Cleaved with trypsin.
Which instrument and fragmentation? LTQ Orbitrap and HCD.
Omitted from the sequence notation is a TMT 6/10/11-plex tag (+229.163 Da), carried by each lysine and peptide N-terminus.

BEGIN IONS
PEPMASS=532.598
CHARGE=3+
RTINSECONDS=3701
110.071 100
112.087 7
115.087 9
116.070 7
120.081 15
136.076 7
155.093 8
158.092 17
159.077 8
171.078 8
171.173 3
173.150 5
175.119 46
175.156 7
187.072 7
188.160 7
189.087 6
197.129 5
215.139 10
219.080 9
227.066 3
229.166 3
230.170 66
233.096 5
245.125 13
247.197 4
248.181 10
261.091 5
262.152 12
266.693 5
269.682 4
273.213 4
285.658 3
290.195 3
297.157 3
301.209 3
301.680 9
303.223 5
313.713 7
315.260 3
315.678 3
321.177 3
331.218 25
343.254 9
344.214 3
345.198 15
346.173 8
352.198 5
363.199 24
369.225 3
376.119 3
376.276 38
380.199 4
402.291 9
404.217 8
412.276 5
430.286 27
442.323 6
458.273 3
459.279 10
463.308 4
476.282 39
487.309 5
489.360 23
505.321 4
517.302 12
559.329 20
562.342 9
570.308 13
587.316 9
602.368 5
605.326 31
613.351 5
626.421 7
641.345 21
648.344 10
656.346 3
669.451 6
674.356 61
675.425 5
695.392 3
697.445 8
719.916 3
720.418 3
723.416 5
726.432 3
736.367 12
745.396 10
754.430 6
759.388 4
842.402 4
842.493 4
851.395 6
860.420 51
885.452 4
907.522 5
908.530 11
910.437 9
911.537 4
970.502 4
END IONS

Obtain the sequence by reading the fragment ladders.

Precursor neutral mass is 1594.772 Da (m/z 532.598, charge state 3+).

Series: y; read from: C-terminus; start: water plus a proton (19.018):
y1 175.119: +156.101 = R
y2 262.152: +87.033 = S
y3 363.199: +101.047 = T
y4 476.282: +113.083 = L/I
y5 605.326: +129.044 = E
y6 736.367: +131.041 = M
y7 851.395: +115.028 = D
How far from the last y ion to MH+? 744.38 = an open gap

The b ions, taken from the N-terminus, build up from a proton (1.007):
b1 331.218: +330.211 = T with the terminal +229.16
b2 430.286: +99.068 = V
b3 559.329: +129.043 = E
b4 674.356: +115.027 = D
b5 745.396: +71.040 = A
b6 860.420: +115.024 = D

With a calculated mass of 1594.771 Da, TVEDADMELTSR is the matched peptide. Telling L from I takes more than these masses.

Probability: 99%
Annotation:
* 230.170 = tag ion
* 674.356 = b(4)+
* 860.420 = b(6)+
* 175.119 = y(1)+
* 476.282 = y(4)+
* 605.326 = y(5)+
* 430.286 = b(2)+
* 331.218 = b(1)+
* 363.199 = y(3)+
* 559.329 = b(3)+
* 158.092 = y(1)-NH3+
* 245.125 = y(2)-NH3+
* 262.152 = y(2)+
* 736.367 = y(6)+
* 745.396 = b(5)+
* 402.291 = a(2)+
* 587.316 = y(5)-H2O+
* 346.173 = y(3)-NH3+
* 112.087 = R-NH3 immonium
* 851.395 = y(7)+
* 303.223 = a(1)+
* 412.276 = b(2)-H2O+
* 842.402 = b(6)-H2O+
* 458.273 = y(4)-H2O+
* 656.346 = b(4)-H2O+
* 376.119 = DME internal